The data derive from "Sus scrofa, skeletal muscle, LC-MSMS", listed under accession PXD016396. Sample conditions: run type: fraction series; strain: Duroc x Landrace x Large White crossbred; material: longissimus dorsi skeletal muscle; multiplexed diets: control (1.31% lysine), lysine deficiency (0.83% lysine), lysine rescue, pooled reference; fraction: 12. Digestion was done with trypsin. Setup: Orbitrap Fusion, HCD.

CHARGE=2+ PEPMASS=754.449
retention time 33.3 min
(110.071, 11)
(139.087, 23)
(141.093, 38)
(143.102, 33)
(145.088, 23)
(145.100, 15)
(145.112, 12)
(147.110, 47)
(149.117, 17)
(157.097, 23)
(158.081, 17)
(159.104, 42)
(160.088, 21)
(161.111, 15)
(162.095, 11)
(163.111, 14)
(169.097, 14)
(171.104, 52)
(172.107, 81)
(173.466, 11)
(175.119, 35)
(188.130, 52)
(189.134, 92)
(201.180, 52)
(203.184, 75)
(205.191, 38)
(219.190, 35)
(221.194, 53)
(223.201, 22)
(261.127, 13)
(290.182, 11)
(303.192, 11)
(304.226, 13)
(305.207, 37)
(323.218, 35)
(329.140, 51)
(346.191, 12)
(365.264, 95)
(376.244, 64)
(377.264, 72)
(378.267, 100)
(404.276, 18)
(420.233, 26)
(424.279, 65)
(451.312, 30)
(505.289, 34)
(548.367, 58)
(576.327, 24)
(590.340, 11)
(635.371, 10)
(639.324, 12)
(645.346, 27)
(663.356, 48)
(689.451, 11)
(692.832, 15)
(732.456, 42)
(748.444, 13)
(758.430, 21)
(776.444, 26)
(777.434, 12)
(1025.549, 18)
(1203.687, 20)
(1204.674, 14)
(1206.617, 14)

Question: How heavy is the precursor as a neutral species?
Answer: Subtract 1.00728 from the m/z and multiply the result by 2: 1506.883 Da.

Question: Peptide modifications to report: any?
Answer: Yes, the peptide carries an iTRAQ 8-plex tag on the N-terminus and an iTRAQ 8-plex tag on K9.

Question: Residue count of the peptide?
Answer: Residue count: 9.

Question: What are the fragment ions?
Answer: 451.31 -> y1 | 548.37 -> y2 | 732.46 -> y4 | 376.24 -> b1 | 505.29 -> b2 | 576.33 -> b3 | 663.36 -> b4 | 776.44 -> b5 | 645.35 -> b4-H2O | 758.43 -> b5-H2O | 748.44 -> a5

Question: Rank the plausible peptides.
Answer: [iTRAQ8plex]-AEASLPSPK[iTRAQ8plex] (confidence 99%)